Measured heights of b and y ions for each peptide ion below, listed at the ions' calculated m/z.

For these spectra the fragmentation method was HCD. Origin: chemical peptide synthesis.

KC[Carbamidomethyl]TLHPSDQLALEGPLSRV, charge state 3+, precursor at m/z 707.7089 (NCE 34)
<pre>
118.086 : 70 (y_1),
274.187 : 34 (y_2),
286.182 : 111 (y_5^2),
289.133 : 34 (b_2),
314.692 : 20 (y_6^2),
361.219 : 133 (y_3),
412.708 : 26 (b_7^2),
470.221 : 157 (b_8^2),
474.303 : 63 (y_4),
503.265 : 25 (b_4),
534.251 : 568 (b_9^2),
571.356 : 286 (y_5),
590.793 : 278 (b_10^2),
626.311 : 233 (b_11^2),
628.378 : 999 (y_6),
640.324 : 489 (b_5),
682.853 : 52 (b_12^2),
741.402 : 34 (y_14^2),
757.420 : 661 (y_7),
809.931 : 24 (y_15^2),
870.504 : 492 (y_8),
939.435 : 93 (b_8),
941.541 : 462 (y_9),
997.012 : 25 (y_18^2),
1054.625 : 78 (y_10),
1067.494 : 106 (b_9),
1180.578 : 35 (b_10),
1182.684 : 23 (y_11),
1251.615 : 44 (b_11)
</pre>

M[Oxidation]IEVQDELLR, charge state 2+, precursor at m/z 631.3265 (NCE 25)
<pre>
175.119 : 155 (y_1),
261.127 : 804 (b_2),
288.203 : 115 (y_2),
387.211 : 27 (y_6^2),
390.169 : 730 (b_3),
401.287 : 94 (y_3),
436.745 : 27 (y_7^2),
489.238 : 240 (b_4),
501.267 : 18 (y_8^2),
530.330 : 123 (y_4),
557.809 : 12 (y_9^2),
617.296 : 54 (b_5),
645.357 : 324 (y_5),
732.323 : 26 (b_6),
773.415 : 623 (y_6),
861.366 : 20 (b_7),
872.484 : 602 (y_7),
1001.526 : 999 (y_8),
1087.534 : 19 (b_9),
1114.610 : 64 (y_9)
</pre>

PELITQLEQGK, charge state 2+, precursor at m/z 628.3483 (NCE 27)
<pre>
147.113 : 239 (y_1),
204.134 : 159 (y_2),
227.103 : 999 (b_2),
332.193 : 150 (y_3),
340.187 : 770 (b_3),
453.271 : 296 (b_4),
461.235 : 118 (y_4),
574.320 : 164 (y_5),
682.377 : 94 (b_6),
702.378 : 190 (y_6),
803.426 : 743 (y_7),
916.510 : 310 (y_8),
1029.594 : 432 (y_9),
1158.636 : 134 (y_10)
</pre>

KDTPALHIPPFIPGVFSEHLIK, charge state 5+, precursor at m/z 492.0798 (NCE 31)
<pre>
147.113 : 176 (y_1),
244.129 : 23 (b_2),
260.197 : 91 (y_2),
373.281 : 78 (y_3),
376.213 : 950 (y_10^3),
382.208 : 104 (b_7^2),
437.245 : 117 (y_7^2),
438.751 : 169 (b_8^2),
486.779 : 61 (y_8^2),
487.277 : 513 (b_9^2),
510.340 : 96 (y_4),
515.290 : 130 (y_9^2),
535.803 : 147 (b_10^2),
563.816 : 999 (y_10^2),
565.327 : 49 (y_15^3),
609.338 : 842 (b_11^2),
626.351 : 43 (b_6),
639.382 : 72 (y_5),
665.880 : 52 (b_12^2),
726.414 : 198 (y_6),
763.410 : 72 (b_7),
873.483 : 362 (y_7),
876.494 : 482 (b_8),
972.551 : 61 (y_8),
972.559 : 61 (y_17^2),
973.547 : 56 (b_9),
1029.573 : 196 (y_9),
1217.668 : 39 (b_11)
</pre>

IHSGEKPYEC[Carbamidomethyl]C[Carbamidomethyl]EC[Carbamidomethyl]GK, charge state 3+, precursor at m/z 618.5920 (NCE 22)
<pre>
204.134 : 8 (y_2),
251.150 : 434 (b_2),
338.182 : 40 (b_3),
364.165 : 21 (y_3),
456.732 : 7 (b_8^2),
521.254 : 12 (b_9^2),
601.717 : 31 (y_9^2),
652.341 : 10 (b_6),
653.238 : 9 (y_5),
745.806 : 13 (b_12^2),
758.797 : 85 (y_12^2),
802.313 : 999 (y_13^2),
813.269 : 21 (y_6),
870.842 : 8 (y_14^2),
1202.427 : 11 (y_9)
</pre>

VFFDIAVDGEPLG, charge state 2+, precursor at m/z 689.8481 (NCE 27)
<pre>
189.123 : 44 (y_2),
247.144 : 87 (b_2),
286.176 : 999 (y_3),
509.239 : 103 (b_4),
587.267 : 85 (y_6),
622.324 : 73 (b_5),
693.361 : 186 (b_6),
792.429 : 87 (b_7),
1093.520 : 139 (b_10)
</pre>

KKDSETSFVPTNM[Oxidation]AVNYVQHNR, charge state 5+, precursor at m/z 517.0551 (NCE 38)
<pre>
129.102 : 725 (b_2^2),
175.119 : 338 (y_1),
213.614 : 61 (y_3^2),
257.197 : 60 (b_2),
277.643 : 44 (y_4^2),
289.162 : 276 (y_2),
327.178 : 89 (y_5^2),
372.224 : 53 (b_3),
388.693 : 88 (b_7^2),
408.709 : 163 (y_6^2),
426.221 : 701 (y_3),
459.256 : 49 (b_4),
462.227 : 134 (b_8^2),
465.731 : 344 (y_7^2),
511.761 : 152 (b_9^2),
515.265 : 237 (y_8^2),
550.783 : 138 (y_9^2),
551.271 : 95 (b_15^3),
554.279 : 999 (y_4),
560.288 : 70 (b_10^2),
588.299 : 101 (b_5),
624.301 : 71 (y_10^2),
653.348 : 616 (y_5),
667.833 : 49 (b_12^2),
681.323 : 62 (y_11^2),
689.346 : 60 (b_6),
737.348 : 44 (y_19^3),
776.378 : 168 (b_7),
816.411 : 372 (y_6),
923.447 : 288 (b_8),
930.454 : 587 (y_7),
1022.515 : 296 (b_9),
1029.522 : 155 (y_8),
1100.560 : 124 (y_9)
</pre>

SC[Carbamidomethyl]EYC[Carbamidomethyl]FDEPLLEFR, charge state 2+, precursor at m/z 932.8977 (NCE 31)
<pre>
175.119 : 107 (y_1),
248.070 : 623 (b_2),
322.187 : 420 (y_2),
377.113 : 821 (b_3),
451.230 : 340 (y_3),
540.176 : 204 (b_4),
564.314 : 180 (y_4),
663.313 : 33 (y_10^2),
677.398 : 42 (y_5),
700.207 : 75 (b_5),
774.451 : 999 (y_6),
847.275 : 28 (b_6),
903.493 : 562 (y_7),
962.302 : 32 (b_7),
1018.520 : 652 (y_8),
1091.344 : 28 (b_8),
1165.589 : 711 (y_9),
1301.481 : 8 (b_10),
1325.620 : 759 (y_10),
1488.683 : 332 (y_11),
1617.725 : 144 (y_12)
</pre>

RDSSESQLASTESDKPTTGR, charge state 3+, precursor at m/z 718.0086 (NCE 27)
<pre>
330.195 : 739 (y_6^2),
395.670 : 234 (b_7^2),
431.225 : 388 (y_8^2),
452.212 : 553 (b_8^2),
487.731 : 328 (b_9^2),
531.289 : 999 (y_5),
589.786 : 526 (y_11^2),
625.305 : 222 (y_12^2),
659.383 : 259 (y_6),
790.333 : 904 (b_7),
861.442 : 459 (y_8),
903.417 : 360 (b_8),
974.454 : 384 (b_9),
990.485 : 325 (y_9),
1061.486 : 360 (b_10),
1091.533 : 267 (y_10),
1178.565 : 599 (y_11),
1249.602 : 300 (y_12)
</pre>